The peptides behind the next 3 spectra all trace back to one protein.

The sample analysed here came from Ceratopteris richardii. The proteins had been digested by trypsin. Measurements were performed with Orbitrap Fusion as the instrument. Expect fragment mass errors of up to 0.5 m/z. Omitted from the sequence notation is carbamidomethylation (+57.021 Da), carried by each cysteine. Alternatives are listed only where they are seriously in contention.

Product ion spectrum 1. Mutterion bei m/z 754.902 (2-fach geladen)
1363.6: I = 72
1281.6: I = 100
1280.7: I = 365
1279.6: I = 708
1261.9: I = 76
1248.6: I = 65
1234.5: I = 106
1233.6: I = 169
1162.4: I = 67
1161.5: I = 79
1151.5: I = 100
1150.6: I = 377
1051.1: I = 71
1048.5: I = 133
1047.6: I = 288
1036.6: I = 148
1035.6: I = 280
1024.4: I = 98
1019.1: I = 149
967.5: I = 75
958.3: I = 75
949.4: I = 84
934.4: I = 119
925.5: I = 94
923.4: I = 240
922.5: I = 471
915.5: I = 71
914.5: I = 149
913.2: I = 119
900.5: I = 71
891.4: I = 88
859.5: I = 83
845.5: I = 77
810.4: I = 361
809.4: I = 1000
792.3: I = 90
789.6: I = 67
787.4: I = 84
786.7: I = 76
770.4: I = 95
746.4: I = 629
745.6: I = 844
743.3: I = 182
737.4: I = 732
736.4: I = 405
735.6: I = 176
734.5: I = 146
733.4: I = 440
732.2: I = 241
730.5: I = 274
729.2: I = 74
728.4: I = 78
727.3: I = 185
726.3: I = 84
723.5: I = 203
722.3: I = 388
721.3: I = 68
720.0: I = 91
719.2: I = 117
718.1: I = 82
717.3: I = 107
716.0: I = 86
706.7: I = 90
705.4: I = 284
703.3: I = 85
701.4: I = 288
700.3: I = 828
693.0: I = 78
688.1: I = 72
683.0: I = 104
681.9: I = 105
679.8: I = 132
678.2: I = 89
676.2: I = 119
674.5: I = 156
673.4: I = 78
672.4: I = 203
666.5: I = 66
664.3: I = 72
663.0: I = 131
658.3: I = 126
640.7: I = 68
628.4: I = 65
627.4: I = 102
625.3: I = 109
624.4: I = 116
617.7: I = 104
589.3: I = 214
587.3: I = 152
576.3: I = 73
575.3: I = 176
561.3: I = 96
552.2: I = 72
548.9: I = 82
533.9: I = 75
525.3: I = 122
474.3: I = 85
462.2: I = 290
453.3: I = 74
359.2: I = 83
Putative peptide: TKEDLISFINSNK, probability 99%
Explained peaks:
b3 359.2
y4 462.2
b4 474.3
y5 575.3
y5 isotope 576.3
b5 587.3
b6 700.3
b6 isotope 701.4
y6-NH3 705.4
y6 722.3
y6 isotope 723.5
prec-H2O 2+ 745.6
b7-NH3 770.4
b7 787.4
y7-NH3 792.3
y7 809.4
y7 isotope 810.4
y8 922.5
y8 isotope 923.4
b8 934.4
y9 1035.6
y9 isotope 1036.6
b9 1047.6
b9 isotope 1048.5
y10 1150.6
y10 isotope 1151.5
b10 1161.5
b10 isotope 1162.4
b11 1248.6
y11 1279.6
y11 isotope 1280.7

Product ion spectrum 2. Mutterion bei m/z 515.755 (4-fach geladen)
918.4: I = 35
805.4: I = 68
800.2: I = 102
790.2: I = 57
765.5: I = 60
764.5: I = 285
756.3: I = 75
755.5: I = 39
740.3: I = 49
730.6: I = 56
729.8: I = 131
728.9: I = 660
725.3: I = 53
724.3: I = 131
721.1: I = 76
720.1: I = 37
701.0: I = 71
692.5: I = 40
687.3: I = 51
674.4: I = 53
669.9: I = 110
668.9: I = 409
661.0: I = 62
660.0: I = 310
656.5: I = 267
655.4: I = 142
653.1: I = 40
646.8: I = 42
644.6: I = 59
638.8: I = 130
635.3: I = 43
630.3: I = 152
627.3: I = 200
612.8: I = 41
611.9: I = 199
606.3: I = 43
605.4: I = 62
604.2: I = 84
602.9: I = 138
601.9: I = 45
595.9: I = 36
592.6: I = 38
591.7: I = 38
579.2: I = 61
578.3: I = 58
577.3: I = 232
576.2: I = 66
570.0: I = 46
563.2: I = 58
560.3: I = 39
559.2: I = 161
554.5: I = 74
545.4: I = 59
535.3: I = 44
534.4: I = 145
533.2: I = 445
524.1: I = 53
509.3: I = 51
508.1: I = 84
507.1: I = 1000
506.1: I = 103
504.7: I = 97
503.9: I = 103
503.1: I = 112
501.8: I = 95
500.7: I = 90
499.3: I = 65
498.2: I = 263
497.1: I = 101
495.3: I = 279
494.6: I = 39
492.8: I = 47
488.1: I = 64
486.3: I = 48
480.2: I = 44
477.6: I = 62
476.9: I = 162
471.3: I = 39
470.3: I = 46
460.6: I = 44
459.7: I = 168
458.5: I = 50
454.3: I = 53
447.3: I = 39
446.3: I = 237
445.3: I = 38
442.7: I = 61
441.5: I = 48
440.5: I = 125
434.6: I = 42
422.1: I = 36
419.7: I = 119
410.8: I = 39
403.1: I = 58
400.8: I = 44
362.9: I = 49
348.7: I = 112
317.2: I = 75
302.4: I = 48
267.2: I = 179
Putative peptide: KFDEGFNDLKDFASEAVK, probability 99%
Explained peaks:
y5 2+ 267.2
y3 317.2
b7 2+ 419.7
y4 446.3
y4 isotope 447.3
y13 3+ 495.3
y9 2+ 498.2
b4-NH3 503.1
y5 533.2
y5 isotope 534.4
b5-H2O 559.2
b5-H2O isotope 560.3
b5 577.3
b5 isotope 578.3
y6 604.2
y11 2+ 611.9
b11 2+ 655.4
y12-H2O 2+ 660.0
y12 2+ 668.9
b6 724.3
b6 isotope 725.3
b12 2+ 728.9
b13 2+ 764.5

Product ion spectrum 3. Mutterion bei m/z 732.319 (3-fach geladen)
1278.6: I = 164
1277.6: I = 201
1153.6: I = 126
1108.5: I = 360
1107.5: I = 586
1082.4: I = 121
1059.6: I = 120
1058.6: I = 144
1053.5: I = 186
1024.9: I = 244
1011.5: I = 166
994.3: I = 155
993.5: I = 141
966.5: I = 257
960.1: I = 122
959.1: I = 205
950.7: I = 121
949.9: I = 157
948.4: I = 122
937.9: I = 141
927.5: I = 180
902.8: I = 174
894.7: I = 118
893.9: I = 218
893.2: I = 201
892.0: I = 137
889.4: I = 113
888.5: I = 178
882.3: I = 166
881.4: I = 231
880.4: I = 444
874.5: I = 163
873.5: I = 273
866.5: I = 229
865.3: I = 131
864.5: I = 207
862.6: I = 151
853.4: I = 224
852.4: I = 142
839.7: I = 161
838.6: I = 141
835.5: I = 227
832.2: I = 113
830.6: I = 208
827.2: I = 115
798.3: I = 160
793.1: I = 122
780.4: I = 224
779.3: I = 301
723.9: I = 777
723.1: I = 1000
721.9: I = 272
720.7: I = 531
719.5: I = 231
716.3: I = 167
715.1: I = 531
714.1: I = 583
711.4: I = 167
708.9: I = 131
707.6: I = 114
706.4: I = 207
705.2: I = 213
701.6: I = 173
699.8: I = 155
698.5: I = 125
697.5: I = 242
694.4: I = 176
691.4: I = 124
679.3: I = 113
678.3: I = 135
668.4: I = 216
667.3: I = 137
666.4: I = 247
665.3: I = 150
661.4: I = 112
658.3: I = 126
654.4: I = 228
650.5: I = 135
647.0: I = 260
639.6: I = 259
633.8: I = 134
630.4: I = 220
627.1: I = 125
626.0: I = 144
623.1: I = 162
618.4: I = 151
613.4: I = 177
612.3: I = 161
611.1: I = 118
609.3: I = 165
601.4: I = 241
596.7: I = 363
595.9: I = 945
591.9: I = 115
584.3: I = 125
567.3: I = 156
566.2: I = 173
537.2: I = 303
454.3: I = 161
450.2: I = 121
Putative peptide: FMLADNEDGENAM(ox)QYFGVK, probability 99%
Explained peaks:
y4 450.2
y9 2+ 537.2
y5 613.4
y11 2+ 630.4
b12 2+ 654.4
b15 2+ 873.5
y7 888.5
y7 isotope 889.4
y17 2+ 959.1
b9 993.5
b18 2+ or y18 2+ 1024.9

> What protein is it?
Protein disulfide-isomerase (KP509_01G011100, A0A8T2VI33).

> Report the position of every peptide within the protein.
KFDEGFNDLKDFASEAVK (220-237), FMLADNEDGENAMQYFGVK (305-323), TKEDLISFINSNK (472-484).

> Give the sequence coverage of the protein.
50/504 residues (10%).